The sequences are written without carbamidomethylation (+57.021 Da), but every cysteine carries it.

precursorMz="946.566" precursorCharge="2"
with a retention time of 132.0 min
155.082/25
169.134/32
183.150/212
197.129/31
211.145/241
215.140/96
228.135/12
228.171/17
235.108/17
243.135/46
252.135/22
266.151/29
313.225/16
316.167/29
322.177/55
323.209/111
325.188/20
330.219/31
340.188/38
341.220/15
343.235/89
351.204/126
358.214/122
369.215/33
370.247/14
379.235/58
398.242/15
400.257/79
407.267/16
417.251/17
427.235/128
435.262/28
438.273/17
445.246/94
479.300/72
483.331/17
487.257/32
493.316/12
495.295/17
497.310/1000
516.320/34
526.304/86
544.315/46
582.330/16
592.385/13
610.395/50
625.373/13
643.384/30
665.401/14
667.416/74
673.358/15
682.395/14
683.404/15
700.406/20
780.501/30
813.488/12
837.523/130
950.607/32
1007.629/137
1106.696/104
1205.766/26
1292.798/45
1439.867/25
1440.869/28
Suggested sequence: EIPLFSVVGIGIGIPGPVK
Confidence: 99%
Elemental formula: C91H150N20O23
Calculated mass: 1891.1183 Da
Intensity explained: 78%
Precursor neutral mass: 1891.117 Da
Identified fragments: 497.310: y5 | 211.145: internal-IP | 183.150: internal-IP-28 | 1007.629: y11 | 837.523: y9 | 351.204: internal-PGPV | 358.214: internal-PLF | 1106.696: y12 | 215.140: a2 | 445.246: internal-PLFS | 343.235: y3 | 400.257: y4 | 667.416: y7 | 322.177: b3-18 | 610.395: y6 | 243.135: b2 | 544.315: internal-PLFSV | 1292.798: y14 | 340.188: b3 | 950.607: y10 | 169.134: internal-PV-28 | 197.129: internal-PV | 780.501: y8 | 643.384: internal-PLFSVV | 435.262: b4-18 | 1440.869: y15 M+1 | 1205.766: y13 | 155.082: internal-PG | 1439.867: y15 | 252.135: internal-PGP | 325.188: internal-GIPG | 235.108: internal-FS | 228.171: y2-18 | 582.330: b5-18 | 341.220: internal-GIGI | 228.135: internal-GIG

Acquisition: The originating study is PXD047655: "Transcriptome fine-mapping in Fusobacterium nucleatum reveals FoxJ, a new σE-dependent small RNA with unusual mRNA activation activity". The specimen is from Fusobacterium nucleatum subsp. nucleatum ATCC 23726. Enzymatic digestion was performed using trypsin. These are HCD spectra acquired on Orbitrap Fusion.